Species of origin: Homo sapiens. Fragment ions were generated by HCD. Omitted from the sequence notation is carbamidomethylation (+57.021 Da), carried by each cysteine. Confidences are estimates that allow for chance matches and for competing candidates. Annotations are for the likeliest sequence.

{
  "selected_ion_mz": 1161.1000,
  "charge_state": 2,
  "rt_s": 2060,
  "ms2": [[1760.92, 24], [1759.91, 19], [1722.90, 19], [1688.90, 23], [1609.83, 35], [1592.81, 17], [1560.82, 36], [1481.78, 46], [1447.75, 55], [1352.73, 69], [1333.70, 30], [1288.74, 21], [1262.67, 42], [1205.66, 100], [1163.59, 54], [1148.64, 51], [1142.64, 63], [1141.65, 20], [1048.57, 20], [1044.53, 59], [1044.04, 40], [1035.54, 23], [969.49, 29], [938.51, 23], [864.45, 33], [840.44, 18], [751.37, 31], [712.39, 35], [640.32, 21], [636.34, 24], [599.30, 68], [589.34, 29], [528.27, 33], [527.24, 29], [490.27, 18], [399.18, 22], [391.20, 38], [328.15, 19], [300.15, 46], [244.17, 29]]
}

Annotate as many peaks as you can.
y11 1205.66
y12 1352.73
b6 599.30
y10 1148.64
y13 1481.78
b3 300.15
y3 391.20
b7 712.39
y14 1609.83
b5 528.27
y5 589.34
b9 969.49
y2 244.17
y8 938.51
y12-CH4SO 1288.74
y15 1722.90
y4 490.27
b8 840.44
y14-NH3 1592.81

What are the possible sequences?
ADLVEALQEFGPISYVVVM[Oxidation]PK
Est. probability: 90%

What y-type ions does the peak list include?
y2, y3, y4, y5, y8, y10, y11, y12, y13, y14 and y15.

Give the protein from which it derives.
Heterogeneous nuclear ribonucleoprotein L (HNRNPL, P14866), residues 116 to 136.

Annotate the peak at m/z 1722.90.
For m/z 1722.90, the assignment is y15: the last 15 residues (LQEFGPISYVVVMPK), charge 1+.

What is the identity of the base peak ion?
m/z 1205.66 is y11: the last 11 residues (GPISYVVVMPK), charge 1+.